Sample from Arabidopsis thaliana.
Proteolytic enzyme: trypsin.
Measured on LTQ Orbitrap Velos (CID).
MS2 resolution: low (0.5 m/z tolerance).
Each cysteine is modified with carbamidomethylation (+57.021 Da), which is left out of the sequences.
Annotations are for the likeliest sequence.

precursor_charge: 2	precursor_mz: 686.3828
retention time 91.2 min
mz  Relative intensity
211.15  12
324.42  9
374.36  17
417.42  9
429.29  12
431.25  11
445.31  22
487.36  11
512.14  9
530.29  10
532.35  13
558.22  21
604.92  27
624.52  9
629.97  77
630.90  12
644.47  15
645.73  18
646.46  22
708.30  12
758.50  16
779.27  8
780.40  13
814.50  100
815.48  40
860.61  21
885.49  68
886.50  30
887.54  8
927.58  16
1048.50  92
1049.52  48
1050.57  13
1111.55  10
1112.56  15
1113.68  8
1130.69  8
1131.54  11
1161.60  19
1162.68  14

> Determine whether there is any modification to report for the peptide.
No, there is none to report.

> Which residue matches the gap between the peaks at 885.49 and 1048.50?
Observed 163.01, residue mass 163.06, matched to tyrosine (Y).

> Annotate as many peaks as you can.
814.50 -> y7; 885.49 -> y8; 1048.50 -> y9; 1161.60 -> y10; 629.97 -> y11²⁺; 211.15 -> b2; 487.36 -> b4; 558.22 -> b5; 1112.56 -> b10; 530.29 -> a5; 815.48 -> y7 M+1; 886.50 -> y8 M+1; 1049.52 -> y9 M+1; 1113.68 -> b10 M+1; 1162.68 -> y10 M+1

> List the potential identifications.
#1 LPIYAPNVDELK - 99%